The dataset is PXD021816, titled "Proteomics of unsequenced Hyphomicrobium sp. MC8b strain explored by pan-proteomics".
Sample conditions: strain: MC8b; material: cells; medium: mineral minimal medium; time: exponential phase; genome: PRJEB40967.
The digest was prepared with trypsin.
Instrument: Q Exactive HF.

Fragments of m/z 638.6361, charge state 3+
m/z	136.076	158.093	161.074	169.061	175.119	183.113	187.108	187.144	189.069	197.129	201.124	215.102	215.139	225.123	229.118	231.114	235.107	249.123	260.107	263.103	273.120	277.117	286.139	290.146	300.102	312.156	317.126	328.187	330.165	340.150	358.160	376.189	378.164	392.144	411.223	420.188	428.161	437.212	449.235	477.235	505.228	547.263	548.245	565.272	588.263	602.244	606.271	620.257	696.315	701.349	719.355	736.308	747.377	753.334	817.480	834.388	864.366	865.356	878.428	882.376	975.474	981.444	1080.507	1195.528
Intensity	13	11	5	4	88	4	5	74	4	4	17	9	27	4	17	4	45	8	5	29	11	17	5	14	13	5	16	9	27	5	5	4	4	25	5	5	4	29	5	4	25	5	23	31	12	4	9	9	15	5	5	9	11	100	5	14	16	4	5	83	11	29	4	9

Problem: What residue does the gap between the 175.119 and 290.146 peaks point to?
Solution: The observed gap, 115.027, agrees with the residue mass of aspartate (D), 115.027.

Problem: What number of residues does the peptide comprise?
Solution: It contains 16 residues.

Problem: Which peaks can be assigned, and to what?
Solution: 175.12 [y1], 290.15 [y2], 437.21 [y3], 565.27 [y4], 696.32 [y5], 753.33 [y6], 882.38 [y7], 981.44 [y8], 1080.51 [y9], 1195.53 [y10], 215.14 [b2], 330.17 [b3], 477.24 [b4], 606.27 [b5], 719.36 [b6], 834.39 [b7], 158.09 [y1-NH3], 273.12 [y2-NH3], 420.19 [y3-NH3], 547.26 [y4-H2O], 548.25 [y4-NH3], 340.15 [y5-NH3^2+], 736.31 [y6-NH3], 864.37 [y7-H2O], 865.36 [y7-NH3], 197.13 [b2-H2O], 312.16 [b3-H2O], 588.26 [b5-H2O], 701.35 [b6-H2O], 187.14 [a2], 449.24 [a4], 161.07 [internal GM-CO], 187.11 [internal DV-CO], 189.07 [internal GM], 201.12 [internal LD-CO], 215.10 [internal DV], 229.12 [internal LD], 235.11 [internal DF-CO], 249.12 [internal FE-CO], 260.11 [internal MQ], 263.10 [internal DF], 277.12 [internal FE], 286.14 [internal VEG], 317.13 [internal GMQ], 328.19 [internal LDV], 358.16 [internal ELD], 376.19 [internal LDF], 392.14 [internal DFE], 505.23 [internal LDFE]

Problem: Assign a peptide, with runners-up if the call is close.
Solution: TLDFELDVVEGMQFDR
Estimated confidence: 0.99
Alternatives: n/a

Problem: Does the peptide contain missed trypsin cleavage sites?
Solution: None present.

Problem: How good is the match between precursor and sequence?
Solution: The calculated value is m/z 638.6365, and the resulting error is -0.6 ppm.

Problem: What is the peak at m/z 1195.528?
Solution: It is y10 at m/z 1195.528: the last 10 residues (DVVEGMQFDR), charge 1+.

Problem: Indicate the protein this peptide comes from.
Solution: Chaperonin GroEL (groEL, A0A1I7MYD5, Hyphomicrobium facile), residues 181 to 196; the same sequence is also encoded elsewhere (other genes: 1).